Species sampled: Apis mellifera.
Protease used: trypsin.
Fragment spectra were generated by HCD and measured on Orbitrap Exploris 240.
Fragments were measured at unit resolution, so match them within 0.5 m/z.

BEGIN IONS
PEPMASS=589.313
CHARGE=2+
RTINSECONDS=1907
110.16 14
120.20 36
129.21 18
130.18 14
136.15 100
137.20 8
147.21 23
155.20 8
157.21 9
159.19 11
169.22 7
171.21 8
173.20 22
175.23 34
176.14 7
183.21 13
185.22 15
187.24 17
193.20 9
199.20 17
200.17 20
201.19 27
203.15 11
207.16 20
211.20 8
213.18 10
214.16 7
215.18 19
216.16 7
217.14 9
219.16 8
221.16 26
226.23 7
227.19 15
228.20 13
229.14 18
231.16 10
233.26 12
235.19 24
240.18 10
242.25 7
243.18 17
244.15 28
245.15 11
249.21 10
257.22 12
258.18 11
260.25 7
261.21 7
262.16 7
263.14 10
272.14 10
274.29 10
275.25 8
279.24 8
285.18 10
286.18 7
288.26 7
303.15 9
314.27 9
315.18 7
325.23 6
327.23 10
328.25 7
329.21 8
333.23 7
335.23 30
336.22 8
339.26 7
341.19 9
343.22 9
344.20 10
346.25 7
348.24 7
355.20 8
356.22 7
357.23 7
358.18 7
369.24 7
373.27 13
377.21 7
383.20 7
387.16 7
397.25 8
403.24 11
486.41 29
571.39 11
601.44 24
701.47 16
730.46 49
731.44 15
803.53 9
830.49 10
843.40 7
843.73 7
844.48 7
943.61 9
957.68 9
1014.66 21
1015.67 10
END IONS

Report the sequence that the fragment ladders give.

The precursor appears at m/z 589.313 with charge 2+; its neutral mass is 1176.611 Da.

y ions read from the C-terminal end; the starting point is water plus a proton (19.018):
y1 175.23: +156.21 = R
y2 274.29: +99.06 = V
y3 373.27: +98.98 = V
y4 486.41: +113.14 = L/I
y5 601.44: +115.03 = D
y6 730.46: +129.02 = E
y8 957.68: +227.22 = tentatively A + R, or K/Q + V, or L/I + N, order unknown
y9 1014.66: +56.98 = G
Beyond the last y ion, up to the whole peptide (MH+): 162.96 = Y

b ions in order from the N-terminus, measured from a proton (1.007):
b2 221.16: +220.15 = tentatively G + Y, order unknown
b3 335.23: +114.07 = N

Joining the ladders at b 335.23 and y 730.46: 112.94 = L/I

YGNIEDLVVR is the matched peptide, and its calculated mass is 1176.614 Da. Caveat: nothing in these steps tells L from I.

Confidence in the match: 99%
Explained peaks: y_6 = 730.46 | y_1 = 175.23 | b_3 = 335.23 | y_4 = 486.41 | b_2 = 221.16 | y_5 = 601.44 | y_9 = 1014.66 | y_6 isotope = 731.44 | y_3 = 373.27 | y_2-NH3 = 257.22 | b_2-H2O = 203.15 | y_2 = 274.29 | y_9 isotope = 1015.67 | a_2 = 193.20 | y_1-H2O = 157.21 | y_8 = 957.68